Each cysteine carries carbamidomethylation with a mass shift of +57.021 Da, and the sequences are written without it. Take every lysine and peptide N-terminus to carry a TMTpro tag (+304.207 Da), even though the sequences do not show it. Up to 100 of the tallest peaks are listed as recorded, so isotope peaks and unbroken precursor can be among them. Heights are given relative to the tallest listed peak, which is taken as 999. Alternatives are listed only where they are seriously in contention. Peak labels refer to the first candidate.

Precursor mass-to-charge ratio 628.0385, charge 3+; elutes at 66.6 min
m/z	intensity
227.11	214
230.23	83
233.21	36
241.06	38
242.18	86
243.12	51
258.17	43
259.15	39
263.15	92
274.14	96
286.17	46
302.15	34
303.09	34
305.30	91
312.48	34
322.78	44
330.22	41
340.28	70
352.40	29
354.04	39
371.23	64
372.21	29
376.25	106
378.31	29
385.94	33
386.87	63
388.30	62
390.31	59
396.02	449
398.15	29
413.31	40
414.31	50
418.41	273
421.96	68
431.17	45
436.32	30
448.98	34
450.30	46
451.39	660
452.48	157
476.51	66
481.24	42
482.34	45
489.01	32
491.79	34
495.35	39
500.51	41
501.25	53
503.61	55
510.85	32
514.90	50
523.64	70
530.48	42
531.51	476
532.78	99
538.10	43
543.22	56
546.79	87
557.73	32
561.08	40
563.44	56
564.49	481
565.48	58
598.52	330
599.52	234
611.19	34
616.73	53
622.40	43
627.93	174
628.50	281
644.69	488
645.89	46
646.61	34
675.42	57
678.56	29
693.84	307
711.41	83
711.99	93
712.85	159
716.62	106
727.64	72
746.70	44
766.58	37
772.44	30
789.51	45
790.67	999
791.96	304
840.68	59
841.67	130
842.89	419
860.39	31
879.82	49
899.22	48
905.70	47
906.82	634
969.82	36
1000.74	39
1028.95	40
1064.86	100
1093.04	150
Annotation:
mz,ion
396.02,y4++
418.41,b1+
451.39,y1+
452.48,y1+ M+1
503.61,a2+
531.51,b2+
546.79,y6++ or b6++
564.49,y2+
565.48,y2+ M+1
644.69,b3+
645.89,b3+ M+1
693.84,y3+
716.62,b9++
790.67,y4+
906.82,b5+
Likeliest peptide: LLLM[+15.9949]DWPELK - confident, 99%
Modified residues: oxidation on M4
Elemental formula: C76[13C]14H146N14[15N]4O22S
Error: +0.3 ppm
Matched intensity: 46%
Protein: Structural maintenance of chromosomes flexible hinge domain-containing protein 1 (Smchd1, Q6P5D8)
Protein positions: 1258-1267
Protein's organism: Mus musculus
Observed mass: 1881.094 Da

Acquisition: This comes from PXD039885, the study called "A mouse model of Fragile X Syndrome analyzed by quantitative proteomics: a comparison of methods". The sample material stems from Mus musculus. The sample: material: cerebellum; tmt mix: wild type and Fmr1 knockout. Enzyme: trypsin. Acquisition details: instrument Orbitrap Eclipse, fragmentation HCD. The fragment scans are low resolution (about ±0.5 m/z).